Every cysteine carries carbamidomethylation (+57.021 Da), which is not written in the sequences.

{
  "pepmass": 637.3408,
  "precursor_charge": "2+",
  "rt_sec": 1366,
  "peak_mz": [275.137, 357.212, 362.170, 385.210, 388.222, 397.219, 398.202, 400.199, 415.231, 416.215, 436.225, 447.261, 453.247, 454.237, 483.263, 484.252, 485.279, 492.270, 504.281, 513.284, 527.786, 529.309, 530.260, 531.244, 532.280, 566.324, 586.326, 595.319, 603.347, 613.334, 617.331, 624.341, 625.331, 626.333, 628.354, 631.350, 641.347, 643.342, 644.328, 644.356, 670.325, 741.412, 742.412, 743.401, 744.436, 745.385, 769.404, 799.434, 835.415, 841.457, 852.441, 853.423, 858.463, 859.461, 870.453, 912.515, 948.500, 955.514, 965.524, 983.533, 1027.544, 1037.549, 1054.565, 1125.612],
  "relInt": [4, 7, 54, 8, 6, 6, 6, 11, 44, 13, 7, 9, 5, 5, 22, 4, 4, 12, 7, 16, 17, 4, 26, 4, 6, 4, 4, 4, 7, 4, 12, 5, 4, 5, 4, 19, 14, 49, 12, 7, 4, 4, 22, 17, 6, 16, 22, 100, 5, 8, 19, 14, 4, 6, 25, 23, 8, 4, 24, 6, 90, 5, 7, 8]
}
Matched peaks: [(415.231, "y4"), (530.260, "y5 +D"), (643.342, "y6 +L"), (742.412, "y7 +V"), (799.434, "y8 +G"), (912.515, "y9 +L"), (1027.544, "y10 +D"), (362.170, "b3 +FVD"), (532.280, "b5 +LG"), (631.350, "b6 +V"), (744.436, "b7 +L"), (859.461, "b8 +D"), (397.219, "y4-H2O"), (398.202, "y4-NH3"), (625.331, "y6-H2O"), (613.334, "b6-H2O"), (841.457, "b8-H2O"), (504.281, "a5"), (385.210, "internal VDLG")]
Candidate peptides:
1. FVDLGVLDPNGK	0.90
PTMs: none
Molecular formula: C58H92N14O18
Calculated mass: 1272.6714 Da
Bonds covered: 7 of 11
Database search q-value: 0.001
Peptide ends: one end was not made by the enzyme

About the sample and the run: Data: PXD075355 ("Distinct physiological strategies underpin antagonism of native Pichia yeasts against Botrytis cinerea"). The study's record names Pichia kudriavzevii and Pichia kluyveri. Experimental condition: material: cells from culture; treatment: mono-culture. The sample was digested using trypsin. Spectra from timsTOF Pro.